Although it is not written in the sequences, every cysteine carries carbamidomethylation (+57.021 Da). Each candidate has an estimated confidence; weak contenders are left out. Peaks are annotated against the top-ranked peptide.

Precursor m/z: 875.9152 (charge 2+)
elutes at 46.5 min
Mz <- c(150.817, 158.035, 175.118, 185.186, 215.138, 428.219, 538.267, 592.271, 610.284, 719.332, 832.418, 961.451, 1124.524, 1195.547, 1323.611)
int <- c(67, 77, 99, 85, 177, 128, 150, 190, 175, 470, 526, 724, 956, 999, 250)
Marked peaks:
y1: 175.118
a2: 215.138
b4: 428.219
b5-H2O: 538.267
b6-NH3: 610.284
y6: 719.332
y7: 832.418
y8: 961.451
y9: 1124.524
y10: 1195.547
y11: 1323.611
Peptide matches:
* ELANQAYELSNDIDR | 0.99
Formula: C73H115N21O29 | Monoisotopic mass: 1749.8170 Da | Precursor error: -0.6 ppm | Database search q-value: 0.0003 | Precursor neutral mass: 1749.816 Da

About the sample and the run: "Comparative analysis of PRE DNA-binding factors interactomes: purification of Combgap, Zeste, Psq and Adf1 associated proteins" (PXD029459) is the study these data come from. Sample source (organism): Drosophila melanogaster. Sample conditions: strain: S2 cells; material: nuclear extract; extract: immunoprecipitation eluate. Cleavage enzyme: trypsin. Acquired on Orbitrap Fusion Lumos.